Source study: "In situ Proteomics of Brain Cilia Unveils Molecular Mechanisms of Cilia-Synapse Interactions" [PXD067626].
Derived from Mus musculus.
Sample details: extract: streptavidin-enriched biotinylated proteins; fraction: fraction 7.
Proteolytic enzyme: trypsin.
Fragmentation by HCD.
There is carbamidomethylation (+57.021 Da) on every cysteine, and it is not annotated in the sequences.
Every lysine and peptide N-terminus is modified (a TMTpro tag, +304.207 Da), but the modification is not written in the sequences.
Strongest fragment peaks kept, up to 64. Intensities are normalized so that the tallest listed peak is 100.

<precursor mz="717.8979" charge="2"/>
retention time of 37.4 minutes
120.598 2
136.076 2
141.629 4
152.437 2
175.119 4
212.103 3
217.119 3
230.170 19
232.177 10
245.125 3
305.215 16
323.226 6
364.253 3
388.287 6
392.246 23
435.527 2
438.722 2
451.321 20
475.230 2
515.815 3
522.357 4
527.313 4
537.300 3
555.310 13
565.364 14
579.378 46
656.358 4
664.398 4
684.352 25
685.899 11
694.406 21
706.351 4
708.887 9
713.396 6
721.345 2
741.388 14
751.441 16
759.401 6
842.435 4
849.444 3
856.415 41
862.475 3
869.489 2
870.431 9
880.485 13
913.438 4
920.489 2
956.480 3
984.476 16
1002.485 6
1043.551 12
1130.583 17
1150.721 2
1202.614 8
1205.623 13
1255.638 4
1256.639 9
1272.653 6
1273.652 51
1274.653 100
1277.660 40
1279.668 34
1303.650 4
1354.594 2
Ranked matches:
1. SYWN(+0.98)GAK (0.99)
Precursor mass error: +0.9 ppm
Intensity explained: 37%
Protein match: G-protein coupled receptor-associated protein LMBRD2 (Lmbrd2, Q8C561)
Location: 212-218
Taxon: Mus musculus
Precursor neutral mass: 1433.781 Da
Order not shown by the fragments: none
Identified fragments: y3 at 579.378; b4 at 856.415; b1 at 392.246; y4 at 694.406; y1 at 451.321; whole tag at 305.215; b6 at 984.476; b3 at 741.388; b2 at 555.310; y5 at 880.485; y6 at 1043.551; parent-H2O^2+ at 708.887; a3 at 713.396; a2 at 527.313; y2 at 522.357; b5 at 913.438; b2-H2O at 537.300; a1 at 364.253; a6 at 956.480; Y immonium at 136.076